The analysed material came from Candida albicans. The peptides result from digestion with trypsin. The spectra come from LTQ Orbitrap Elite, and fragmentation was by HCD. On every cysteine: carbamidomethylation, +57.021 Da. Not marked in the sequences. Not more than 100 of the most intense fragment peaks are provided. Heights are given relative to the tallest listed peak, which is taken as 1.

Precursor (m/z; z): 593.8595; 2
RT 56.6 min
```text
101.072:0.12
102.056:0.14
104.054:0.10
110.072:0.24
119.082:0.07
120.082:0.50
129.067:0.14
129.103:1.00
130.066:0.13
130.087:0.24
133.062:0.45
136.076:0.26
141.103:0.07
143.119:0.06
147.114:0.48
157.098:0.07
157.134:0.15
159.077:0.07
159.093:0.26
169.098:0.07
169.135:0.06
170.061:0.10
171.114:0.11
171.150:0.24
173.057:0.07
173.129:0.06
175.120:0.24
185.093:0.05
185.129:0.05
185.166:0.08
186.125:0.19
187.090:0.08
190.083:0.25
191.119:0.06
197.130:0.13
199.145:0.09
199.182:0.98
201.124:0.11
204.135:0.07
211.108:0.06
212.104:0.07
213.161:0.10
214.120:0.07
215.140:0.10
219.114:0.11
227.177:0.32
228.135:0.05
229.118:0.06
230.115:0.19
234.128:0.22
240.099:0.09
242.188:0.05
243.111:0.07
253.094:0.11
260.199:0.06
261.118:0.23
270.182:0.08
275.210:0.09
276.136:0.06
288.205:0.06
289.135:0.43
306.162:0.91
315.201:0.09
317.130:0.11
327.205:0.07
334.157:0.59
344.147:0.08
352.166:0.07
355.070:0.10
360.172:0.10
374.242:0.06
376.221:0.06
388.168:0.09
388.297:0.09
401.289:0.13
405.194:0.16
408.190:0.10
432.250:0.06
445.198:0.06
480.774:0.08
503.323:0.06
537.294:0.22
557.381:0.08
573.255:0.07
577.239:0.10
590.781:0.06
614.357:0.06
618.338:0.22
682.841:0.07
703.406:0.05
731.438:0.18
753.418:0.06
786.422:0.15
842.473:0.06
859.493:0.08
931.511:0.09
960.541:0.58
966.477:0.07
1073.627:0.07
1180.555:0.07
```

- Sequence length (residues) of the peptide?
  It has 10 residues.

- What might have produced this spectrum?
  IITQLDDLKK [near certain]

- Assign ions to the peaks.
  101.072	immonium Q
129.103	y1-H2O
130.087	y1-NH3
147.114	y1
199.182	a2
227.177	b2
275.210	y2
344.147	int. LDD
388.297	y3
480.774	y8 2+
503.323	y4
731.438	y6
842.473	y7-NH3
859.493	y7
960.541	y8
1073.627	y9

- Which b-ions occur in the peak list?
  b2.

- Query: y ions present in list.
  y1, y2, y3, y4, y6, y7, y8 and y9.